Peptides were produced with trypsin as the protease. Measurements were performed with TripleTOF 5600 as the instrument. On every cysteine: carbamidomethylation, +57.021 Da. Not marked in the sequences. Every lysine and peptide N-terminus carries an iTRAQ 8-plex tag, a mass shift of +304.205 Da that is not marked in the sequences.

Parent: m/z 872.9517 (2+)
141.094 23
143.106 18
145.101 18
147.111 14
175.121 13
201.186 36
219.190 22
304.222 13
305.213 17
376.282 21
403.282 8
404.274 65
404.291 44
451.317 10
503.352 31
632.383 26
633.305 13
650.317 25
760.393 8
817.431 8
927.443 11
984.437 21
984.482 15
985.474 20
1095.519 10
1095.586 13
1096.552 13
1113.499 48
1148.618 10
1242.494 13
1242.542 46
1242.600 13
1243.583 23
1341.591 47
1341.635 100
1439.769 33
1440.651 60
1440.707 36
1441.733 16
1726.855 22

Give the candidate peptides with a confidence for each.
1. VVEEGYNPSYGAR | confident, 99%

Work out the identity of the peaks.
175.12 y1; 305.21 tag ion; 376.28 a1; 404.27 b1; 503.35 b2; 632.38 b3; 633.31 y6-NH3; 650.32 y6; 927.44 y8; 984.44 y9; 1113.50 y10; 1242.54 y11; 1341.59 y12

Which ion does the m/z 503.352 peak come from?
mz=503.352; ion=b2; description=the first 2 residues (VV), charge 1+

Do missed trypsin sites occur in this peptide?
No site was missed.

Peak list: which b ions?
b1, b2 and b3.